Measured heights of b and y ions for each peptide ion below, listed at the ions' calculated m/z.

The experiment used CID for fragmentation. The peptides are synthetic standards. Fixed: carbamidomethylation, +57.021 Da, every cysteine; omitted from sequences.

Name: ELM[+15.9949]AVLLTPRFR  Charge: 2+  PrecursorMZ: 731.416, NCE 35
243.134:9.3 = b2+
322.187:16.3 = y2+
390.169:13.9 = b3+
395.240:10.7 = y6++
451.782:28.3 = y7++
461.206:24.2 = b4+
478.288:14.2 = y3+
501.316:18.9 = y8++
536.835:40.2 = y9++
560.275:36.6 = b5+
570.826:8.0 = b10++
575.341:100.0 = y4+
610.353:42.5 = y10++
644.360:23.8 = b11++
666.895:81.3 = y11++
673.359:44.7 = b6+
676.389:81.5 = y5+
786.443:20.9 = b7+
789.473:66.1 = y6+
887.491:22.2 = b8+
902.557:82.8 = y7+
984.543:24.4 = b9+
1001.625:21.3 = y8+
1072.663:13.6 = y9+
1140.645:11.1 = b10+
1219.698:3.5 = y10+
1287.713:39.4 = b11+
1332.782:1.7 = y11+

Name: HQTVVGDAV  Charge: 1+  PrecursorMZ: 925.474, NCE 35
266.125:6.9 = b2+
304.150:0.5 = y3+
361.172:1.0 = y4+
367.172:7.3 = b3+
460.240:10.2 = y5+
466.241:19.4 = b4+
559.309:3.0 = y6+
565.309:57.2 = b5+
622.331:14.9 = b6+
660.356:12.1 = y7+
737.358:98.1 = b7+
788.415:11.5 = y8+
808.395:100.0 = b8+

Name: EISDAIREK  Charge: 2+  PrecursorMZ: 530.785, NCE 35
243.134:13.4 = b2+
273.174:0.9 = y4++
276.155:12.7 = y2+
308.692:27.2 = y5++
330.166:7.2 = b3+
366.206:8.4 = y6++
393.211:4.6 = b7++
409.722:67.2 = y7++
432.257:37.0 = y3+
445.193:28.6 = b4+
457.733:19.2 = b8++
466.264:100.0 = y8++
516.230:47.1 = b5+
545.341:30.8 = y4+
616.378:84.0 = y5+
629.314:6.3 = b6+
731.405:39.6 = y6+
785.415:13.7 = b7+
818.437:71.1 = y7+
914.458:42.5 = b8+
931.521:17.2 = y8+